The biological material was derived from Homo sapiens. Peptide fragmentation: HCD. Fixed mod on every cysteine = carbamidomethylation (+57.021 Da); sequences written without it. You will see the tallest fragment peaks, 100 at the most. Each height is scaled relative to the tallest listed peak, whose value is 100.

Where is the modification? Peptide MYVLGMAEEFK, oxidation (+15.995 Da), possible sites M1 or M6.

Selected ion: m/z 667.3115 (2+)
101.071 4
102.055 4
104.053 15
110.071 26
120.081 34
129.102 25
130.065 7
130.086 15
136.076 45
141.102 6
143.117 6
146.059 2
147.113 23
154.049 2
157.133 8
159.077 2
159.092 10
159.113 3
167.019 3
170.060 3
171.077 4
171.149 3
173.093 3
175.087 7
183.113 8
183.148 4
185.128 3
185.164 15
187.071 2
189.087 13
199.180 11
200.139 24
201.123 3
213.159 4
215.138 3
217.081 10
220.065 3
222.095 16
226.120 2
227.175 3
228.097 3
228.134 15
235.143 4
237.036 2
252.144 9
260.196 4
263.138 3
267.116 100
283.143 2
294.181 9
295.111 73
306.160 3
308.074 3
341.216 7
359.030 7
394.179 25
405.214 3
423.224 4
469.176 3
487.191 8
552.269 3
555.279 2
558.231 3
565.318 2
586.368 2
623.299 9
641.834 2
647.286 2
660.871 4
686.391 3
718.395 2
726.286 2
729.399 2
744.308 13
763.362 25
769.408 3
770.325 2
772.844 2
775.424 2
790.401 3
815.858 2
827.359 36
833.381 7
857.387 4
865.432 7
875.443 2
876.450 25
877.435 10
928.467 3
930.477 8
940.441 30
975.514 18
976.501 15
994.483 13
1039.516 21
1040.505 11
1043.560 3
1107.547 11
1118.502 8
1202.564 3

b_2 at 295.111, y_7 at 827.359 and y_8 at 940.441 can be matched with the modification on M6, but not with it on M1. So it is M6: MYVLGM[Oxidation]AEEFK.

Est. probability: 99%
Ion assignments: E immonium at 102.06; M immonium at 104.05; F immonium at 120.08; y_1-18 at 129.10; y_1-17 at 130.09; Y immonium at 136.08; y_1 at 147.11; internal VL-28 at 185.16; internal VL at 213.16; internal YV-28 at 235.14; internal YV at 263.14; a_2 at 267.12; y_2 at 294.18; b_2 at 295.11; b_3 at 394.18; y_3-18 at 405.21; y_3 at 423.22; y_4 at 552.27; y_5 at 623.30; y_7-64 at 763.36; y_7 at 827.36; y_8-64 at 876.45; y_8 at 940.44; y_9-64 at 975.51; y_9 at 1039.52; y_10 at 1202.56